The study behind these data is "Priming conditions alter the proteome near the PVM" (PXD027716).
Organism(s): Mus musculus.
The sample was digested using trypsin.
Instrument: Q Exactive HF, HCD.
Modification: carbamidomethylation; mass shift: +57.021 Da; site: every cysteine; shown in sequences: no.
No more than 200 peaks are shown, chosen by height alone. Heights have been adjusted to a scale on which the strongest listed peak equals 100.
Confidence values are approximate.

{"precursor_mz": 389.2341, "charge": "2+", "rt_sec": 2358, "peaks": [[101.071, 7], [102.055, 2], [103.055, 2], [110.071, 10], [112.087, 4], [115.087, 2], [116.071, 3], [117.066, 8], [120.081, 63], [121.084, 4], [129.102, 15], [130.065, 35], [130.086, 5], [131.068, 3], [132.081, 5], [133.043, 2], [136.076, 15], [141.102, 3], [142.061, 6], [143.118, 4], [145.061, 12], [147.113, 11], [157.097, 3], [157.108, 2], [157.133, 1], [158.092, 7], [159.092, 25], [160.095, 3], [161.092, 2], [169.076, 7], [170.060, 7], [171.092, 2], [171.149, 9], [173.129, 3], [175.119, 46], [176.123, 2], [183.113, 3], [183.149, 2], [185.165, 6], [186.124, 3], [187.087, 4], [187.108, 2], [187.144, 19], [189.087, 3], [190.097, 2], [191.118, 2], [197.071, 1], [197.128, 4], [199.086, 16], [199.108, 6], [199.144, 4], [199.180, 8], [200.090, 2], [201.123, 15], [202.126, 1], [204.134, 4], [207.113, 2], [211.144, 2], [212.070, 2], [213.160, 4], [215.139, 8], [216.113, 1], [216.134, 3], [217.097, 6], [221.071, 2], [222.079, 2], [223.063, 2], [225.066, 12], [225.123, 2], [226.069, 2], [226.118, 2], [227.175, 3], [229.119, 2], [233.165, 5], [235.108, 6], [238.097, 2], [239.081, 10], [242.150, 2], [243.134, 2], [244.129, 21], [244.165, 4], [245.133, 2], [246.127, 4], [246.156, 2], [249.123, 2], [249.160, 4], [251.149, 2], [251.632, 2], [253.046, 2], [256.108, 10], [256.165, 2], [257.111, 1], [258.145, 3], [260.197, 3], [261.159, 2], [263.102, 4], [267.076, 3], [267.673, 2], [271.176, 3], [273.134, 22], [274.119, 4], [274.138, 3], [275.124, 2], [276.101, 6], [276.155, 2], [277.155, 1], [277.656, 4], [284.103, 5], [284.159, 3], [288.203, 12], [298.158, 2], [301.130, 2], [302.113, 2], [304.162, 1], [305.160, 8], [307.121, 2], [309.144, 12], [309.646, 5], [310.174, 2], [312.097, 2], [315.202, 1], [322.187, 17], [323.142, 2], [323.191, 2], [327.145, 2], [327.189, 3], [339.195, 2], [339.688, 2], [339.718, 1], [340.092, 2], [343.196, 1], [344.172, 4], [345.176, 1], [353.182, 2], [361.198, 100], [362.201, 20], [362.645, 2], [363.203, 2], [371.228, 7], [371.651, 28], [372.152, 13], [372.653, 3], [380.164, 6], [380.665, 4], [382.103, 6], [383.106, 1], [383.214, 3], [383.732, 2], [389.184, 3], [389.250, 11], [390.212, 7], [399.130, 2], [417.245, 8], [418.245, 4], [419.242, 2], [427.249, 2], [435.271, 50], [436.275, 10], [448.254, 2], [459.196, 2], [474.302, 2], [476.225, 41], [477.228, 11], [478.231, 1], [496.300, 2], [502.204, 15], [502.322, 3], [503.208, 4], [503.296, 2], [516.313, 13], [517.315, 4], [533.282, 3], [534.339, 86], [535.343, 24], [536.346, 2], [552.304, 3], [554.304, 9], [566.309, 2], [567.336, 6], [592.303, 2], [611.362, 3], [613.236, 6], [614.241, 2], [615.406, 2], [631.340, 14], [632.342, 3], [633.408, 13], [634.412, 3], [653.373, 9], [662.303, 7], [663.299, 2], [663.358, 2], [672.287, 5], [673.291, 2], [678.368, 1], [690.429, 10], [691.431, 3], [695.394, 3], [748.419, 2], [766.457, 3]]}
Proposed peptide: SGVVLFR
Probability correct: 0.99
Modifications: none
Molecular formula: C36H60N10O9
Monoisotopic mass: 776.4545 Da
Share of listed intensity explained: 30%
Source protein: Tyrosine-protein kinase Fes/Fps (Fes, P16879)
Order not fixed by the main ion series: none
Interpreted peaks: 112.087: imm R-NH3, 117.066: a2, 120.081: imm F, 121.084: imm F isotope, 145.061: b2, 157.108: y1-H2O, 158.092: y1-NH3, 175.119: y1, 176.123: y1 isotope, 216.134: a3, 226.118: b3-H2O, 244.129: b3, 245.133: b3 isotope, 256.165: int. GVV, 267.673: y4 2+, 305.160: y2-NH3, 315.202: a4, 322.187: y2, 323.191: y2 isotope, 343.196: b4, 435.271: y3, 436.275: y3 isotope, 534.339: y4, 535.343: y4 isotope, 536.346: y4 2nd isotope, 633.408: y5, 634.412: y5 isotope, 690.429: y6, 691.431: y6 isotope